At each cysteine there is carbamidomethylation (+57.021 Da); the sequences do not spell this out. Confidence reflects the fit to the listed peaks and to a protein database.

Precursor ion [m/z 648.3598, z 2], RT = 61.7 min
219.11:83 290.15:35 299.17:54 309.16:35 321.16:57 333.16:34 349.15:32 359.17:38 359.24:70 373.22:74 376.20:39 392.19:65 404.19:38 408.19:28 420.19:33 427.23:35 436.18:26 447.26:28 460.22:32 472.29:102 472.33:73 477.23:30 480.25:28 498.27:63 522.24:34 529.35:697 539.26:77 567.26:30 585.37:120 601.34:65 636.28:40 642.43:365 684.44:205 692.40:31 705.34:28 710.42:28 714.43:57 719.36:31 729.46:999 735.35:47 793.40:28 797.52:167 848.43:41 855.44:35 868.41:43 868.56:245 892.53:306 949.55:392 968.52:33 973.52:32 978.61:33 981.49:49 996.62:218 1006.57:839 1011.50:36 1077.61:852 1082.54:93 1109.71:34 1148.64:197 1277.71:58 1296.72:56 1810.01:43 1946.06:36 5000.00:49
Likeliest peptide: FAAGGYSIGLIAR, confident
PTMs: none
Precursor error: +1.3 ppm
Explained intensity: 65%
Bonds covered: 10 of 12
Precursor neutral mass: 1294.705 Da
Ions assigned:
  219.11 b2+
  290.15 b3+
  349.15 internal-AGGY
  359.24 y3+
  376.20 a5+
  404.19 b5+
  472.33 y4+
  529.35 y5+
  539.26 a6+
  567.26 b6+
  636.28 b7-H2O+
  642.43 y6+
  729.46 y7+
  892.53 y8+
  949.55 y9+
  1006.57 y10+
  1077.61 y11+
  1148.64 y12+

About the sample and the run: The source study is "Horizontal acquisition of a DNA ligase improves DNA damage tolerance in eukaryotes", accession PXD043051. Species of origin: Adineta vaga. Sample conditions: material: whole animal soluble protein extract. Proteins were proteolysed with trypsin. Tandem mass spectra were obtained on timsTOF Pro.